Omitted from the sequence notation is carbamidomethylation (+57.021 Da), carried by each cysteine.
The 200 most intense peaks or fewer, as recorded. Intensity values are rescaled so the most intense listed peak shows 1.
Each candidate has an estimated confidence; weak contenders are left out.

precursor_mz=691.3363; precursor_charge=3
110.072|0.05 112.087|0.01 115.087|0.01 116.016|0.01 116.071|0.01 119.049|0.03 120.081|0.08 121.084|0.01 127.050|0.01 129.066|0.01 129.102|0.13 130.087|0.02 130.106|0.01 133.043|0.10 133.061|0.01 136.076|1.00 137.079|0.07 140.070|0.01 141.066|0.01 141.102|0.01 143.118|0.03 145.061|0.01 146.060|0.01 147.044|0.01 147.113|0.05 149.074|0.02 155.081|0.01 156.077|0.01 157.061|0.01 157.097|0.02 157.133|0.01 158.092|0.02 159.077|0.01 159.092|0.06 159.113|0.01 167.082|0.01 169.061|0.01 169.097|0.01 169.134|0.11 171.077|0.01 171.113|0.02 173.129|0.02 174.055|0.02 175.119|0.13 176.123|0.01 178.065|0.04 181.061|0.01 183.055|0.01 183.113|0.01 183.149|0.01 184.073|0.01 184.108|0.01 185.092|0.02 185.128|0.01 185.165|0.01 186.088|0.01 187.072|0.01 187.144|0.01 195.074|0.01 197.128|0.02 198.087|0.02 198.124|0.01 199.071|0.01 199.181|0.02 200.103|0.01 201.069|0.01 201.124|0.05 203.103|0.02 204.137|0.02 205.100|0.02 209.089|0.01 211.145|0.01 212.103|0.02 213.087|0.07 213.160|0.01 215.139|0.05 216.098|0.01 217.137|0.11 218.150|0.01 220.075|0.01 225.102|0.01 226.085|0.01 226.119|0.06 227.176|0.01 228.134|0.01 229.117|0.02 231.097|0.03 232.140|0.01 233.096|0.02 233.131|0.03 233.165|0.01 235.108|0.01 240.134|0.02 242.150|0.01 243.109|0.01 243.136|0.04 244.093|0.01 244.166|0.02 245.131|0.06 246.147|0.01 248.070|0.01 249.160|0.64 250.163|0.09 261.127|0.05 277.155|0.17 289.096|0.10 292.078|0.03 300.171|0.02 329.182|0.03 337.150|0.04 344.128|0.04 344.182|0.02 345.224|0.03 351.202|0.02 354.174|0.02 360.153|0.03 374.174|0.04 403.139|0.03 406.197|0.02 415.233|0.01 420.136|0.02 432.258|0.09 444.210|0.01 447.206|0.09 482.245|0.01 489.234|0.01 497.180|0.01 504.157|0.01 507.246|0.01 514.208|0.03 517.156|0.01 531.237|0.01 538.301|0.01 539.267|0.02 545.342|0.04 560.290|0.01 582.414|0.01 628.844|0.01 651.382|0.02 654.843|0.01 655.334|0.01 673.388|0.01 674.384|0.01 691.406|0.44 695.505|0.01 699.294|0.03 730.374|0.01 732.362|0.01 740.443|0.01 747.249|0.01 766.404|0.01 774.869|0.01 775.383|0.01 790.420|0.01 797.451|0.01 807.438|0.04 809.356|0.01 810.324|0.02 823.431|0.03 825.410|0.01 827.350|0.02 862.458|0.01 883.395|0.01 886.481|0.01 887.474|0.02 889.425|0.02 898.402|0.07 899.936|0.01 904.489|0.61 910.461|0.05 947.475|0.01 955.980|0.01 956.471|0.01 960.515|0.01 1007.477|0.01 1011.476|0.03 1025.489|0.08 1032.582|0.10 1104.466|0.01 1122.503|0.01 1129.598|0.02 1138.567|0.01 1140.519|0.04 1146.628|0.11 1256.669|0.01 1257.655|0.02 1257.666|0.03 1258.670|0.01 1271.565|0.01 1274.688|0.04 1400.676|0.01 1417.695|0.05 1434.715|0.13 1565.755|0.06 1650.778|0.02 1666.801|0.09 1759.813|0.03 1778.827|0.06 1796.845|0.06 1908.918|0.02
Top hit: YLETMCQNKPDFLSGIR
Probability: 0.99
Formula: C90H142N24O28S2
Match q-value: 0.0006
Protein match: Protein N-lysine methyltransferase METTL21D (LOC118270027, A0A2H1X3G8)
Location: 52-68
Observed mass: 2070.987 Da
Fragment ions:
- 112.087: immonium R-NH3
- 120.081: immonium F
- 121.084: immonium F isotope
- 127.050: int SG-H2O
- 133.043: immonium C(cam)
- 136.076: immonium Y
- 137.079: immonium Y isotope
- 143.118: int GI-CO
- 145.061: int SG
- 158.092: y1-NH3+
- 171.113: int GI
- 173.129: int LS-CO
- 175.119: y1+
- 176.123: y1+ isotope
- 183.113: int LS-H2O
- 185.092: int PD-CO
- 201.124: int LS
- 203.103: int ET-CO
- 205.100: int TM-CO
- 213.087: int PD
- 215.139: int LE-CO
- 231.097: int ET
- 233.096: int TM
- 243.109: int QN
- 243.136: int LE
- 249.160: a2+
- 250.163: a2+ isotope
- 277.155: b2+
- 289.096: int CQ
- 292.078: int MC
- 344.182: int LET
- 345.224: y3+
- 360.153: int PDF
- 403.139: int CQN
- 406.197: b3+
- 415.233: y4-NH3+
- 420.136: int MCQ
- 432.258: y4+
- 489.234: b4-H2O+
- 507.246: b4+
- 531.237: int CQNK
- 545.342: y5+
- 628.844: y11-H2O++
- 774.869: y13-NH3++
- 807.438: y7+
- 886.481: y8-H2O+
- 889.425: y15-H2O++
- 904.489: y8+
- 1032.582: y9+
- 1129.598: y10-NH3+
- 1146.628: y10+
- 1256.669: y11-H2O+
- 1257.655: y11-NH3+
- 1274.688: y11+
- 1417.695: y12-NH3+
- 1434.715: y12+
- 1565.755: y13+
- 1666.801: y14+
- 1778.827: y15-NH3+
- 1908.918: y16+

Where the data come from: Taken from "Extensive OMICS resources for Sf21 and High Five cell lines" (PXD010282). The study covers Spodoptera frugiperda and Trichoplusia ni. Recorded for this sample: strain: Sf21; material: cells; extract: tryptic peptides, high pH reversed-phase prefractionated; method: MaxQuant Andromeda peak list, HCD FTMS. Digestion was done with trypsin. The software merged each recognised isotope cluster into one peak at charge 1.